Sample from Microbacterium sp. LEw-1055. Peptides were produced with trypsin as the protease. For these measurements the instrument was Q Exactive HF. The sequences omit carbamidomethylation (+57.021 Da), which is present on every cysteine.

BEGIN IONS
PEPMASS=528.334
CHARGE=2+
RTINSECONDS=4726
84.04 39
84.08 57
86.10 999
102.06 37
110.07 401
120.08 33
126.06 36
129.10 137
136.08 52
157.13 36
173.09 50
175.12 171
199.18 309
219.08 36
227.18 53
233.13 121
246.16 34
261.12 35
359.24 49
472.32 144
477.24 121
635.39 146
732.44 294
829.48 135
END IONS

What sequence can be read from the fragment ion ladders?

Neutral precursor mass: 1054.653 Da, from m/z 528.334 at charge 2+.

y series read C-terminus first; origin at water plus a proton (19.018):
y1 175.12: +156.10 = R
y2 246.16: +71.04 = A
y3 359.24: +113.08 = L/I
y4 472.32: +113.08 = L/I
y5 635.39: +163.07 = Y
y6 732.44: +97.05 = P
Gap from the last y ion to MH+: 323.22 = unidentified residues

From these steps alone: <gap 323.22>PYLLAR. Any L could be I.

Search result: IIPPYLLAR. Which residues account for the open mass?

323.22: IIP, 323.221 by calculation
Total: 1054.654 Da calculated, 1054.653 Da from the precursor.

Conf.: very high
Peak annotations: 175.12 y1+ | 246.16 y2+ | 359.24 y3+ | 472.32 y4+ | 635.39 y5+ | 732.44 y6+ | 227.18 b2+ | 199.18 a2+ | 233.13 PY-CO internal | 261.12 PY internal | 86.10 Imm-L/I | 136.08 Imm-Y